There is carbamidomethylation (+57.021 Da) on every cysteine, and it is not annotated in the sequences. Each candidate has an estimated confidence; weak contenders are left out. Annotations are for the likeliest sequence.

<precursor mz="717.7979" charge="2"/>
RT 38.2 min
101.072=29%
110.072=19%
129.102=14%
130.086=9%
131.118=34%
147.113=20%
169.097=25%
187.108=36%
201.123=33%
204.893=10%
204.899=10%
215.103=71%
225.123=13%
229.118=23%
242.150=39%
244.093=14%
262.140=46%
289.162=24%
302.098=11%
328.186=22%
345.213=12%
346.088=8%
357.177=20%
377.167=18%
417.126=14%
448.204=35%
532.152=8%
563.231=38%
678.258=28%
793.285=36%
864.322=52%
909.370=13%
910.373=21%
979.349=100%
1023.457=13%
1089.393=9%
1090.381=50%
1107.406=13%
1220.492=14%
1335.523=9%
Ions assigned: 147.113 y1+ +K; 262.140 y2+ +D; 377.167 y3+ +D; 448.204 y4+ +A; 563.231 y5+ +D; 678.258 y6+ +D; 793.285 y7+ +D; 864.322 y8+ +A; 979.349 y9+ +D; 1107.406 y10+ +Q; 1220.492 y11+ +L; 1335.523 y12+ +D; 215.103 b2+ +VD; 328.186 b3+ +L; 129.102 y1-H2O+; 130.086 y1-NH3+; 1089.393 y10-H2O+; 1090.381 y10-NH3+; 187.108 a2+; 201.123 internal-DL-CO; 229.118 internal-DL; 242.150 internal-LQ; 244.093 internal-QD; 302.098 internal-DAD; 346.088 internal-DDD; 357.177 internal-DLQ; 417.126 internal-DADD; 101.072 imm. Q
Top candidate: VDLQDADDDADDK - 0.99
Modified residues: none
Chemical formula: C56H87N15O29
Monoisotopic mass: 1433.5794 Da
Precursor mass error: +1.3 ppm
Intensity explained: 80%
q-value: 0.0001
Precursor neutral mass: 1433.581 Da

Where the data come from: Digested with trypsin. These spectra were measured on Q Exactive.